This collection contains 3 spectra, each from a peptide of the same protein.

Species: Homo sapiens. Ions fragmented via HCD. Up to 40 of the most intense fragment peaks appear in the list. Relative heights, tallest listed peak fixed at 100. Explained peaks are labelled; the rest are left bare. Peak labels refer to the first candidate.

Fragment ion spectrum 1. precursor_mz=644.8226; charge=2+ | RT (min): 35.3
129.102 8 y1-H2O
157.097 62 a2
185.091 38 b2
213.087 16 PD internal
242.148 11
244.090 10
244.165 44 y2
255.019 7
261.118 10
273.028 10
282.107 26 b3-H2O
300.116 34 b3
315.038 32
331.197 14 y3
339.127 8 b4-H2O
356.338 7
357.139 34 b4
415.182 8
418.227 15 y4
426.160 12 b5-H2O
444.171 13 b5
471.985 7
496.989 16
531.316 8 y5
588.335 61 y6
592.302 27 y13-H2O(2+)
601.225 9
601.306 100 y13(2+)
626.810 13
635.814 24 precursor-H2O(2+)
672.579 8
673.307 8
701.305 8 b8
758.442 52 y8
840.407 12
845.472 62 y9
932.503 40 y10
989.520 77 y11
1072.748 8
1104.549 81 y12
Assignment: SPDGSSGLGISSPK [confident, 99%]

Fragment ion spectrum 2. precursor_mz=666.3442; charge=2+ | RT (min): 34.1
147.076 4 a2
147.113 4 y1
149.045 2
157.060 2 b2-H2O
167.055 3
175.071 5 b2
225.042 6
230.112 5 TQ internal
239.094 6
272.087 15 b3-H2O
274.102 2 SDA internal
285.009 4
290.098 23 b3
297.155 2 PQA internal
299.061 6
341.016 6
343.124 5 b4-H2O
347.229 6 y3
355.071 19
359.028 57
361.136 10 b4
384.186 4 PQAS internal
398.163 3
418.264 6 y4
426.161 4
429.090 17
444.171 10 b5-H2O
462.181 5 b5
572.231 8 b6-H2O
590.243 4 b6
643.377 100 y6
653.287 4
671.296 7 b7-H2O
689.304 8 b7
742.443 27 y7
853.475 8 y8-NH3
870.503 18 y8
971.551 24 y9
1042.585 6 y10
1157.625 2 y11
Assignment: SSDATQVPQASLK [confident, 99%]

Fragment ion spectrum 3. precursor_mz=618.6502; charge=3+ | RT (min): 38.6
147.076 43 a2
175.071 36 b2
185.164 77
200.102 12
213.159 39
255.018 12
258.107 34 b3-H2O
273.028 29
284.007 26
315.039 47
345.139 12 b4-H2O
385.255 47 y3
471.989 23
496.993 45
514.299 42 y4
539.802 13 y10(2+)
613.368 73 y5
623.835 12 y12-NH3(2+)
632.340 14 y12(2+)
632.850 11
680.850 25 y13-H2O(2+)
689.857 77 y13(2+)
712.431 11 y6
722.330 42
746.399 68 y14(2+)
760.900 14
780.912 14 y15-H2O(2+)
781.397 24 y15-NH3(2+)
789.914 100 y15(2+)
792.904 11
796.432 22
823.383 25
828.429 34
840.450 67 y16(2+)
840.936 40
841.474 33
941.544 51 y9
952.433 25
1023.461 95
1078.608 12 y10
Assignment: SSTSLDANHTGAVVEPLR [confident, 99%]

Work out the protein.
Oxidative stress-responsive serine-rich protein 1 (OSER1, Q9NX31).

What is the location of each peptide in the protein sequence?
SPDGSSGLGISSPK (114-127), SSTSLDANHTGAVVEPLR (134-151), SSDATQVPQASLK (166-178).

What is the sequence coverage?
Coverage 15% (45/292 residues).